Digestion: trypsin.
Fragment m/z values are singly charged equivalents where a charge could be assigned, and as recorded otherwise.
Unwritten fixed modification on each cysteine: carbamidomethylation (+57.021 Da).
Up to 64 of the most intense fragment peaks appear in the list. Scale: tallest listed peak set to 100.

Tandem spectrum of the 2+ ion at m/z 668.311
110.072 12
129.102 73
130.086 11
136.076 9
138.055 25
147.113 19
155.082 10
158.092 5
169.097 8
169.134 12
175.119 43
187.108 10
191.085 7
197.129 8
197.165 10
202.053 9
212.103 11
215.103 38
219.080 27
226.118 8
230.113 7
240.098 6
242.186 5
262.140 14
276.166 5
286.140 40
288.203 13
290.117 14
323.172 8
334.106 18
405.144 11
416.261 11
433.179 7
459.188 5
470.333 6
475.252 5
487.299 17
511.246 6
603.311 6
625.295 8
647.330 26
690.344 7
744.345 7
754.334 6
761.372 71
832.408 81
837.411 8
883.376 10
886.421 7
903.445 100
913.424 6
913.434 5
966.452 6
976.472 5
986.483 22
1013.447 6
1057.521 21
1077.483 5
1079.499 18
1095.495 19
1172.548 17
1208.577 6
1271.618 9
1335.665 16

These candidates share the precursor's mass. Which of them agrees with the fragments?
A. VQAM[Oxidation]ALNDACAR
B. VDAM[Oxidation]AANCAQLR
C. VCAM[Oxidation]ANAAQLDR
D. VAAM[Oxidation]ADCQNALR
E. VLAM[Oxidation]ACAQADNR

Option B, VDAM[Oxidation]AANCAQLR.

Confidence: 0.99
Ion assignments: 158.092 y1-NH3, 175.119 y1, 187.108 a2, 191.085 internal AM[Oxidation]-CO, 215.103 b2, 219.080 internal AM[Oxidation], 286.140 b3, 288.203 y2, 290.117 internal AM[Oxidation]A, 334.106 internal DAM[Oxidation], 405.144 internal DAM[Oxidation]A, 416.261 y3, 433.179 b4, 487.299 y4, 625.295 b7-CH4SO, 647.330 y5, 744.345 y6-NH3, 761.372 y6, 832.408 y7, 886.421 y8-NH3, 903.445 y8, 986.483 y9-CH4SO, 1057.521 y10-CH4SO, 1172.548 y11-CH4SO